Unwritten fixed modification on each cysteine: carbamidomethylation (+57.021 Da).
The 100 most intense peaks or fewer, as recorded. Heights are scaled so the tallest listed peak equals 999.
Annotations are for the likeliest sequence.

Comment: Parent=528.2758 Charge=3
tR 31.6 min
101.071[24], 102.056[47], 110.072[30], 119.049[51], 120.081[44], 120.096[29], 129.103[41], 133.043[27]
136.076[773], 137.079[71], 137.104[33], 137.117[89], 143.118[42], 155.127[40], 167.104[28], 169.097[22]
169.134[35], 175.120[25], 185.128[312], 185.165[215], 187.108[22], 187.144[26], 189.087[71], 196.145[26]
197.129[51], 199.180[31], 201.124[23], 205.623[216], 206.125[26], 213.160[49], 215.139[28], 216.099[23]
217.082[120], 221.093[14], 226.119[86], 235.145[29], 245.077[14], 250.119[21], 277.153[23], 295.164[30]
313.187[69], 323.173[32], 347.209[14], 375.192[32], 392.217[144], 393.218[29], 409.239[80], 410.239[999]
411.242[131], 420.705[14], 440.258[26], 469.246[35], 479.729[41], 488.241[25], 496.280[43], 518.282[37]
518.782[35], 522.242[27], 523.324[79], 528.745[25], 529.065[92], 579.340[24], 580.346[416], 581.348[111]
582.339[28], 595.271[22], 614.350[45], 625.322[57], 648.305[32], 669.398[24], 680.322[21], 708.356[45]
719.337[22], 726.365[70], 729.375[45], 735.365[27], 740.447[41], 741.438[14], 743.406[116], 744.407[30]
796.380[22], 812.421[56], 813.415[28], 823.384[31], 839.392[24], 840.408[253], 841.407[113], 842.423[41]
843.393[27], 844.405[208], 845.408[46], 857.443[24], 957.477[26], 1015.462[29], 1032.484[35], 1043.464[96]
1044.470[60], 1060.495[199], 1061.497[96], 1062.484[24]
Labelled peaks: 185.128 [y1+ +R(+10)]; 313.187 [y2+ +Q]; 410.239 [y3+ +P]; 205.623 [y3++]; 523.324 [y4+ +I]; 580.346 [y5+ +G]; 743.406 [y6+ +Y]; 857.443 [y7+ +N]; 735.365 [y12++]; 215.139 [b2+ +LT]; 496.280 [b4+ +R(+10)D]; 625.322 [b5+ +E]; 726.365 [b6+ +T]; 840.408 [b7+ +N]; 420.705 [b7++]; 1060.495 [b9+ +YG]; 197.129 [b2-H2O+]; 708.356 [b6-H2O+]; 823.384 [b7-NH3+]; 1043.464 [b9-NH3+]; 522.242 [b9-NH3++]; 187.144 [a2+]; 216.099 [int(TN)]; 217.082 [int(DE-CO)]; 221.093 [int(YG)]; 226.119 [int(PQ)]; 245.077 [int(DE)]; 101.071 [immonium Q]; 102.056 [immonium E]; 136.076 [immonium Y]; 137.079 [immonium Y M+1]; 206.125 [y3++ M+1]; 411.242 [y3+ M+1]; 581.348 [y5+ M+1]; 744.407 [y6+ M+1]; 841.407 [b7+ M+1]; 1044.470 [b9-NH3+ M+1]; 1061.497 [b9+ M+1]
Leading candidate: LTR(+10)DETNYGIPQR(+10) (99%)
Modified residues: a heavy SILAC label on R3 and a heavy SILAC label on R13
Calculated monoisotopic mass: 1581.8014 Da
Precursor error: +2.6 ppm
Bond coverage: 11 of 12
Observed mass: 1581.806 Da
Order not shown by the fragments: R3-D4

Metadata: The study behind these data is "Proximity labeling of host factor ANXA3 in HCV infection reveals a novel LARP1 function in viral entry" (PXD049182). Sample details: organism: Homo sapiens; hepatitis C virus; strain: Huh7.5; material: cell lysate streptavidin pull-down; extract: biotinylated proteins, streptavidin enrichment, in-gel trypsin digest. The proteins were cleaved with trypsin. The mass spectrometer used was Q Exactive, with HCD as the fragmentation method.